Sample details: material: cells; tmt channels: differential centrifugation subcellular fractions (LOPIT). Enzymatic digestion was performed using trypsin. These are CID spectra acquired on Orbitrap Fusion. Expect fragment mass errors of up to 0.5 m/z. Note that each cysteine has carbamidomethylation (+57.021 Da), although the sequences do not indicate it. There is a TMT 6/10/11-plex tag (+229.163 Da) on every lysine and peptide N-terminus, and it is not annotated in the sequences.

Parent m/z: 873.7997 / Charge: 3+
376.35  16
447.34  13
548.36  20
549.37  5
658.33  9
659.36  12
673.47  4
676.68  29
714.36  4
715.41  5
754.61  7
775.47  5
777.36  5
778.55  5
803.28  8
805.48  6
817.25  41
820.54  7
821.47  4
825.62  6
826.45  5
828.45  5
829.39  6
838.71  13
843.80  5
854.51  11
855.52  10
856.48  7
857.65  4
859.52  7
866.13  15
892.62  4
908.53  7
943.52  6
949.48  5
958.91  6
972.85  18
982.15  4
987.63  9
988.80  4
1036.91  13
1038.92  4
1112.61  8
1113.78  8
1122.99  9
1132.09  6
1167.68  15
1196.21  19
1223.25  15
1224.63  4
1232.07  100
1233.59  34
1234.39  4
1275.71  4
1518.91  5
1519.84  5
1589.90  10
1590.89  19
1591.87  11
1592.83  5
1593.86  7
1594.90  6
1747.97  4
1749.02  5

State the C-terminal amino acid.
K, lysine.

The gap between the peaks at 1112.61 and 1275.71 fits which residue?
Taking the difference yields 163.10, in agreement with tyrosine (Y), residue mass 163.06.

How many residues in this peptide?
Residues: 17.

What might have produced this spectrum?
GPCNFSGYYKDPVQTAK
Certainty: 99%
Other contenders: none close

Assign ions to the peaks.
376.35 y1 | 447.34 y2 | 548.36 y3 | 549.37 y3 isotope | 658.33 b4 | 659.36 y4-NH3 | 754.61 y9++ | 775.47 y5 | 805.48 b5 | 817.25 b10++ | 854.51 y6-H2O | 949.48 b7 | 972.85 b13++ or y13-H2O++ | 987.63 y7 | 988.80 y7 isotope | 1036.91 b14++ | 1112.61 b8 | 1113.78 b16-H2O++ | 1122.99 b16++ | 1275.71 b9 | 1747.97 b11 | 1749.02 b11 isotope